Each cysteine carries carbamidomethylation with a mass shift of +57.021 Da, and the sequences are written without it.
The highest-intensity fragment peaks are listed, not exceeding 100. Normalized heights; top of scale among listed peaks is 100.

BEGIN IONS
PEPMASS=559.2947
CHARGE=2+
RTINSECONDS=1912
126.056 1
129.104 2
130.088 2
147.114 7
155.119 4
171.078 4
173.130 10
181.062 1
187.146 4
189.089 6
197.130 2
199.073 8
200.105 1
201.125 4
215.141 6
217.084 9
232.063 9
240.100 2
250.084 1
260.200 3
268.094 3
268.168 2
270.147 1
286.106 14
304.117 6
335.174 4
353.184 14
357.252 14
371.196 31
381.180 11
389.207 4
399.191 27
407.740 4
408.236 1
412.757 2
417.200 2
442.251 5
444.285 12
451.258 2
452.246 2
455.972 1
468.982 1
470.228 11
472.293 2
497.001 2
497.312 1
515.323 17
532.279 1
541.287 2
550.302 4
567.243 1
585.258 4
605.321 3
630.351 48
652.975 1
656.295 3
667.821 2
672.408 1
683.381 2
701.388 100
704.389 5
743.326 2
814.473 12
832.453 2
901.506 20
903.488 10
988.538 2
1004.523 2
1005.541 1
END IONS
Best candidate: Q[Deamidated]SSIADASPIK (0.99)
PTMs: deamidation on Q1; Molecular formula: C47H80N12O19; Calculated mass: 1116.5663 Da; Explained intensity: 77%; Protein's organism: Homo sapiens
Ions assigned: 701.388 (y7), 630.351 (y6), 371.196 (int(IADA)), 399.191 (b4-H2O), 901.506 (y9), 515.323 (y5), 286.106 (b3-H2O), 357.252 (y3), 444.285 (y4), 814.473 (y8), 470.228 (b5-H2O), 173.130 (int(SI-CO)), 217.084 (b2), 199.073 (b2-H2O), 147.114 (y1), 304.117 (b3), 189.089 (a2), 442.251 (y9-H2O++), 201.125 (int(SI)), 585.258 (b6-H2O), 407.740 (y8++), 389.207 (a4), 260.200 (y2), 656.295 (b7-H2O), 988.538 (y10), 129.104 (y1-H2O), 451.258 (y9++), 683.381 (y7-H2O), 417.200 (b4), 130.088 (y1-NH3), 743.326 (b8-H2O), 497.312 (y5-H2O)

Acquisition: Biological source: Homo sapiens. For these spectra the fragmentation method was HCD.